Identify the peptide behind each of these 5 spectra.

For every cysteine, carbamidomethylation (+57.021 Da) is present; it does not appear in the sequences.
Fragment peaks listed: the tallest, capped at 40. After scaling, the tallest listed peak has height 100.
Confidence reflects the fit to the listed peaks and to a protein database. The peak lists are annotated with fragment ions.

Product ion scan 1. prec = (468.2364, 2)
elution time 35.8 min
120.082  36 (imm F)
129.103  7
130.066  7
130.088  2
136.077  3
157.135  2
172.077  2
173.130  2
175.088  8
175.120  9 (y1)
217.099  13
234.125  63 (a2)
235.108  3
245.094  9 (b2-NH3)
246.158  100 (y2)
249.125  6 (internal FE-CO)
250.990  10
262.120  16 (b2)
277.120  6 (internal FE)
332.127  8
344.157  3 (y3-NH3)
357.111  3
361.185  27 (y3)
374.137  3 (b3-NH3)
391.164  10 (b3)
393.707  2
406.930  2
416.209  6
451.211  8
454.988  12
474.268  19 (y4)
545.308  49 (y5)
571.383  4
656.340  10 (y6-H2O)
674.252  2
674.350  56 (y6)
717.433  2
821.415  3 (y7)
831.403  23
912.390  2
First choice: NFEALN[Deamidated]AR
Confidence: 99%
Lower-ranked matches: n/a
Protein's organism: Homo sapiens

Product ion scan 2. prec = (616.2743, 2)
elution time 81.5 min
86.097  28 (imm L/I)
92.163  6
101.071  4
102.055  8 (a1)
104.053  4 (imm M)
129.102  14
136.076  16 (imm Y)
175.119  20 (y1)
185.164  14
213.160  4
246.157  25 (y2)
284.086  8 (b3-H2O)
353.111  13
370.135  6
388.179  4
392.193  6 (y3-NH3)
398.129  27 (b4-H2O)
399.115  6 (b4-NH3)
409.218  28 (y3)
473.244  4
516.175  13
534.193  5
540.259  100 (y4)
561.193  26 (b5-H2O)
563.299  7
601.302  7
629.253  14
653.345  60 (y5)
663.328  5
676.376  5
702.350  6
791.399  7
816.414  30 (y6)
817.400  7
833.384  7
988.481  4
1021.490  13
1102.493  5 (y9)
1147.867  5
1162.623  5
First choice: EN[Deamidated]GNYIMYAR
Confidence: 98%
Lower-ranked matches: n/a
Protein's organism: Homo sapiens

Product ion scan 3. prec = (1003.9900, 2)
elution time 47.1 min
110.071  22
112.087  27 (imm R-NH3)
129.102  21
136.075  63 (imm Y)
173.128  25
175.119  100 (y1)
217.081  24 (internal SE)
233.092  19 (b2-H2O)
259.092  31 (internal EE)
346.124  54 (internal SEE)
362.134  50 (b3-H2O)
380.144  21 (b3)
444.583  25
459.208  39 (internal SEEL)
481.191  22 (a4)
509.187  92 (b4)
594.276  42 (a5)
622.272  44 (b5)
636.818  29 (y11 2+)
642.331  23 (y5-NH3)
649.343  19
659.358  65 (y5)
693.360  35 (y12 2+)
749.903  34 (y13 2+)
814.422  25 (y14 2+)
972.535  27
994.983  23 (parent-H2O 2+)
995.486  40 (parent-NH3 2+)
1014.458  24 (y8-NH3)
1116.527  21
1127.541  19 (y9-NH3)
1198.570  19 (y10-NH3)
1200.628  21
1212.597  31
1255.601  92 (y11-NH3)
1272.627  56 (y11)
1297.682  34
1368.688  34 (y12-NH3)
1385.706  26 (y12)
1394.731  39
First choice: YSEELIGALEQDEQARR
Confidence: 90%
Lower-ranked matches: n/a
Protein's organism: Homo sapiens

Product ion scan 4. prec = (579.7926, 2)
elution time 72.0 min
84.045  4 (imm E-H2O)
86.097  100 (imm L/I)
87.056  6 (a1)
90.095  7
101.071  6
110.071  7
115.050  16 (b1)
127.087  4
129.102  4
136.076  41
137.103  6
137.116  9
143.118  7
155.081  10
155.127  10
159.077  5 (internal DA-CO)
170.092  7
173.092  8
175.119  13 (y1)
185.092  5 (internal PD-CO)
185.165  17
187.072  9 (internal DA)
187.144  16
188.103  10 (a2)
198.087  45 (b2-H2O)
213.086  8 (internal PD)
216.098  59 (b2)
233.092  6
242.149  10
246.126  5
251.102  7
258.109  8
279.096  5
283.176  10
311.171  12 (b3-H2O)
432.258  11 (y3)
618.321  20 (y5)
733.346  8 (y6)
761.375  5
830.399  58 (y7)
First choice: [Carbamyl]-ATLPDADKER
Confidence: 99%
Lower-ranked matches: n/a
Protein's organism: Homo sapiens

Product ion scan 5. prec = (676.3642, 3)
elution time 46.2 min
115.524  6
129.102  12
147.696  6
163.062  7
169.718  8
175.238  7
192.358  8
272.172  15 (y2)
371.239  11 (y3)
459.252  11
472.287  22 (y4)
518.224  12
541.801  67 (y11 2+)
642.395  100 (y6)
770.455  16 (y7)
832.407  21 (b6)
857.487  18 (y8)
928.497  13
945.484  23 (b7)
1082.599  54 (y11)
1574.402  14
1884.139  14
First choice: LKWEM[Oxidation]QLPGASQGLTVPR
Confidence: 90%
Lower-ranked matches: n/a
Protein's organism: Homo sapiens

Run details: This one is from Homo sapiens. Cleaved with trypsin. Ion dissociation was performed by HCD.